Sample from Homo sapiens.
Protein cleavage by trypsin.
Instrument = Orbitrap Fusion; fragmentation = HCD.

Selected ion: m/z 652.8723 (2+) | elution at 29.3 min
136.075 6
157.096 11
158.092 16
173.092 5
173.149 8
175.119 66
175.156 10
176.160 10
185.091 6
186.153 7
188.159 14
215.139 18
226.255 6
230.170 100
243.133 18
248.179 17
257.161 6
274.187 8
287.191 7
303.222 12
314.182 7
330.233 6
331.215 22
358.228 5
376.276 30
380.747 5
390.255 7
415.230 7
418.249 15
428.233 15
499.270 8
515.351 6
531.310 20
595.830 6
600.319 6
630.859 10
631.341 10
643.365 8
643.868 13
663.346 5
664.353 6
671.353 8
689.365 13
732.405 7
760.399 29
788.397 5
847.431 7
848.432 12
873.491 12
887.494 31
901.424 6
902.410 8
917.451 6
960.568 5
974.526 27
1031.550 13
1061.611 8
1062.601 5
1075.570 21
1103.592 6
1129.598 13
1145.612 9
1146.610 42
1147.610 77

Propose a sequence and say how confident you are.
(+229.16)-TSPSSALTGVR
Conf.: secure

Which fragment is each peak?
175.119 is y1 | 274.187 is y2 | 887.494 is y9 | 331.215 is b1 | 418.249 is b2 | 689.365 is b5 | 760.399 is b6 | 873.491 is b7 | 974.526 is b8 | 1031.550 is b9 | 158.092 is y1-NH3 | 257.161 is y2-NH3 | 314.182 is y3-NH3 | 415.230 is y4-NH3 | 671.353 is b5-H2O | 303.222 is a1 | 390.255 is a2 | 732.405 is a6 | 643.868 is parent-H2O(2+) | 230.170 is intact tag

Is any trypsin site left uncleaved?
It has none.